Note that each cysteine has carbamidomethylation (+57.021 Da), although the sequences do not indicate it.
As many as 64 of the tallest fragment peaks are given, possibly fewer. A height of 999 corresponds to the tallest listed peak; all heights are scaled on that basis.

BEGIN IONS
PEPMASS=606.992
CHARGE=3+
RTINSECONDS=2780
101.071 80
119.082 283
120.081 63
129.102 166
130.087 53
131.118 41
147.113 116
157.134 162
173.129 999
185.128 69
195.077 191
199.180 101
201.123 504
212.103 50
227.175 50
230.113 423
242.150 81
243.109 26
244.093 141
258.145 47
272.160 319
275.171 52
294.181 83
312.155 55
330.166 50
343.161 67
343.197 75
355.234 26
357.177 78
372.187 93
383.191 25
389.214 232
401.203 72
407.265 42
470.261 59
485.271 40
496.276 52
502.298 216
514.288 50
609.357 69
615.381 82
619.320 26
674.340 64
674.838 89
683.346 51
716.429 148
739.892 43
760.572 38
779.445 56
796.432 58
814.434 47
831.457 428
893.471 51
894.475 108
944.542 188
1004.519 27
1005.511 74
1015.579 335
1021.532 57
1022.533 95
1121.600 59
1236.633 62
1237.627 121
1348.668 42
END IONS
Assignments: {"y1": 147.113, "y2": 294.181, "y3": 407.265, "y7": 893.471, "y8": 1021.532, "b2": 230.113, "b3": 343.197, "y1-H2O": 129.102, "y1-NH3": 130.087, "b2-H2O": 212.103, "immonium Q": 101.071, "immonium F": 120.081}
Peptide candidates: {"TQLLQDVQDENKLFK": "fairly high, 90%"}
Calculated mass: 1817.9523 Da
Protein match: Kinectin (KTN1, Q86UP2)
Observed mass: 1817.954 Da

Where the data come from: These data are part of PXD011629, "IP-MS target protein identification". Sample conditions: material: SDS-PAGE gel band of immunoprecipitate; treatment: immunoprecipitation with monoclonal antibody; extract: antibody pull-down, in-gel digest. The sample was digested using trypsin. Fragmentation mode: HCD.